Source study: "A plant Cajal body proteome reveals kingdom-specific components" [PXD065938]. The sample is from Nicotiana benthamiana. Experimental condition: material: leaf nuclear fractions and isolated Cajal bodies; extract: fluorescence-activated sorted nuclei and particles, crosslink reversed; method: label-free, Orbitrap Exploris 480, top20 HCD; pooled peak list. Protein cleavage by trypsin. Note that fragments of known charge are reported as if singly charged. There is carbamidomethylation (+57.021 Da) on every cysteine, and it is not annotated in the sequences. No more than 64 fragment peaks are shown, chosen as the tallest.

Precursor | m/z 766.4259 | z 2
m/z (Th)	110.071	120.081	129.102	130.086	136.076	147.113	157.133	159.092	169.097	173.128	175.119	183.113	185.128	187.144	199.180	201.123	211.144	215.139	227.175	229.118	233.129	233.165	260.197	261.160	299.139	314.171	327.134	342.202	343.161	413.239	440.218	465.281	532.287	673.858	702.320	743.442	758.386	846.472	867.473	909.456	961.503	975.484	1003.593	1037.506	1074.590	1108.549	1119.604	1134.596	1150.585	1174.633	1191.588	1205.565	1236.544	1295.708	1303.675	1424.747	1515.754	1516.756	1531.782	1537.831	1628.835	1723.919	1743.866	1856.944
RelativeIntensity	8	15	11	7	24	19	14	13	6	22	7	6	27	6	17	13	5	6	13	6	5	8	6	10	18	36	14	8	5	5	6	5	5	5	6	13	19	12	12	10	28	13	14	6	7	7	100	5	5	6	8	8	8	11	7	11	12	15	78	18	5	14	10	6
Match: ALEVPLVNDLGYTK
Confidence: fairly confident
Mods: none
Formula: C70H114N16O22
Monoisotopic mass: 1530.8294 Da
Bond coverage: 4 of 13
Annotated peaks:
  129.102 y1-18
  130.086 y1-17
  136.076 imm(Y)
  147.113 y1
  157.133 a2
  185.128 b2
  314.171 b3
  342.202 int(LEV)
  343.161 int(NDL)
  413.239 b4
  1119.604 y10